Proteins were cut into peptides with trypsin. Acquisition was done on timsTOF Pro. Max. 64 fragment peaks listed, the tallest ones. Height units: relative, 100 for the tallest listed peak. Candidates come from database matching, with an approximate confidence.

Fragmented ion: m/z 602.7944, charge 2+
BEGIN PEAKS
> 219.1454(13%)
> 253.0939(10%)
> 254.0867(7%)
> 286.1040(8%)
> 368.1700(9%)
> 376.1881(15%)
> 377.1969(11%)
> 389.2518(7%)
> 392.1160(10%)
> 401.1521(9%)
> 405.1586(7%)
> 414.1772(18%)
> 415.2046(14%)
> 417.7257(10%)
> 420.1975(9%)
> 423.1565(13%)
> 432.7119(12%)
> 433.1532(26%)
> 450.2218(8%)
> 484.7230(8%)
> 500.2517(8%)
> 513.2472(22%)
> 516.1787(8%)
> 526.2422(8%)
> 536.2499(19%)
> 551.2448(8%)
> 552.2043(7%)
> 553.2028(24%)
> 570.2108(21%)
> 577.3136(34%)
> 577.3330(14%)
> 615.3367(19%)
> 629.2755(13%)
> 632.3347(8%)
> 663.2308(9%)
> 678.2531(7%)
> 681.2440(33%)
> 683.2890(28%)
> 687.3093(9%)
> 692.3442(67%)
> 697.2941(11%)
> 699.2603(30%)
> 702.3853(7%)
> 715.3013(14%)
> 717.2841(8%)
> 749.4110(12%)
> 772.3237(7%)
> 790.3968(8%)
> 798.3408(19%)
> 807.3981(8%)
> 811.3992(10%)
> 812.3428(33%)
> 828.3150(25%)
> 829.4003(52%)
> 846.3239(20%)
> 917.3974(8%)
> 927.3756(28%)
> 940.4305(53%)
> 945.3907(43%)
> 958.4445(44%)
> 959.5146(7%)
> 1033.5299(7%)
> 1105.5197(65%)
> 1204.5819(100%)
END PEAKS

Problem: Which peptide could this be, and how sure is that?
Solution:
- VFEHDSTELK 0.99

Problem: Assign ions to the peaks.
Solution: 577.3136 = y5 | 692.3442 = y6 | 829.4003 = y7 | 415.2046 = y7²⁺ | 958.4445 = y8 | 1105.5197 = y9 | 376.1881 = b3 | 513.2472 = b4 | 715.3013 = b6 | 945.3907 = b8 | 811.3992 = y7-H2O | 940.4305 = y8-H2O | 697.2941 = b6-H2O | 798.3408 = b7-H2O | 927.3756 = b8-H2O | 219.1454 = a2 | 687.3093 = a6 | 917.3974 = a8 | 1204.5819 = p | 253.0939 = internal HD | 414.1772 = internal FEH | 433.1532 = internal DSTE

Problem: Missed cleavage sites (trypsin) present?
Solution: No.